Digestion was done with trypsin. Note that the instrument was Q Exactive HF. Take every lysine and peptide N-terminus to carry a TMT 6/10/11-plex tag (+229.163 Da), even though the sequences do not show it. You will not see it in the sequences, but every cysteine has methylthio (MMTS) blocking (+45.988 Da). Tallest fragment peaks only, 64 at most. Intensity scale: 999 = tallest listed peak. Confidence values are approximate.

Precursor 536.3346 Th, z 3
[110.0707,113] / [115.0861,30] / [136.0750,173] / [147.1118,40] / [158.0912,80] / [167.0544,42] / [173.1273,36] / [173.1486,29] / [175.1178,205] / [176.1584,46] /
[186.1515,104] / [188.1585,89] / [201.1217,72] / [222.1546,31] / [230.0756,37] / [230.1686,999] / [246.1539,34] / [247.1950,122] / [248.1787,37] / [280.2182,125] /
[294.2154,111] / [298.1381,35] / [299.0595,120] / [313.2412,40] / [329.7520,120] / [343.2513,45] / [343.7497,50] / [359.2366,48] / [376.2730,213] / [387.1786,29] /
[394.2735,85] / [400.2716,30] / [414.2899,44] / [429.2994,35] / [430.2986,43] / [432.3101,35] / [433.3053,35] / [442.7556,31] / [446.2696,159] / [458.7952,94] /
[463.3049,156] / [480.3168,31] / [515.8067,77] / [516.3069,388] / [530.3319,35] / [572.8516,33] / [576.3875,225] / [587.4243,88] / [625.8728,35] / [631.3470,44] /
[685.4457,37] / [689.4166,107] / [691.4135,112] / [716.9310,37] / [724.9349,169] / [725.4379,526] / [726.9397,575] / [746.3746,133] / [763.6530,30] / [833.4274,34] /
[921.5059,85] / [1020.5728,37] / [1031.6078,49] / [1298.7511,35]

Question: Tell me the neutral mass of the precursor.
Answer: Multiplying (m/z − 1.00728) by 3 gives a neutral mass of 1605.982 Da.

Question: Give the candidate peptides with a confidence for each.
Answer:
1. KVTEDLSK, probability 0.99

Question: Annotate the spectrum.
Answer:
ion	m/z
whole tag	230.1686
b1++	294.2154
b2++	343.7497
y1	376.2730
b3++	394.2735
b4++	458.7952
y2	463.3049
b5++	516.3069
parent-H2O+++	530.3319
b6++	572.8516
y3	576.3875
b1	587.4243
y4	691.4135
y6	921.5059
y7	1020.5728
b5	1031.6078

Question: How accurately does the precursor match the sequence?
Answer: The expected m/z is 536.3376, making the error -5.6 ppm.

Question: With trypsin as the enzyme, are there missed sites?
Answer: After K1; 1 in total.